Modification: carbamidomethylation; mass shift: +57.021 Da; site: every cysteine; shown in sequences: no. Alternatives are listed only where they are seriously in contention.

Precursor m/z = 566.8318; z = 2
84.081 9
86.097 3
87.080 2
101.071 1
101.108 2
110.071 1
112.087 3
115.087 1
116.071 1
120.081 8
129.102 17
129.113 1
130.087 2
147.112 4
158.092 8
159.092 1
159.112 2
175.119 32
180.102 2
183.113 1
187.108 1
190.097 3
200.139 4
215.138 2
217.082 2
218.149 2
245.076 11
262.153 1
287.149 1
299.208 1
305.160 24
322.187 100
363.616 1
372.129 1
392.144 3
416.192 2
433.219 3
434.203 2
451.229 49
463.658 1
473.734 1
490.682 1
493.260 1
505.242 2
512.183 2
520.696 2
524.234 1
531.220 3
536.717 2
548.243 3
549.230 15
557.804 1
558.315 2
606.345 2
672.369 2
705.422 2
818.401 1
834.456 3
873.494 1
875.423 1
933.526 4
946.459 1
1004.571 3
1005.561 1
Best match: KAVEVITSSAK
Confidence in the match: 90%
Modified residues: none | Theoretical neutral mass: 1131.6499 Da | Precursor mass error: -0.8 ppm | Intensity explained: 16% | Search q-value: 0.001 | Precursor neutral mass: 1131.649 Da | Stretches of unproven order: T7-S9
Matched peaks: 84.081: immonium K-NH3, 86.097: immonium L/I, 101.108: a_1, 129.102: y_1-H2O, 130.087: y_1-NH3, 147.112: y_1, 183.113: b_2-NH3, 200.139: b_2, 218.149: y_2, 299.208: b_3, 493.260: y_5, 558.315: precursor-NH3++, 606.345: y_6, 705.422: y_7, 834.456: y_8, 933.526: y_9, 1004.571: y_10

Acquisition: Protein digestion was performed with trypsin.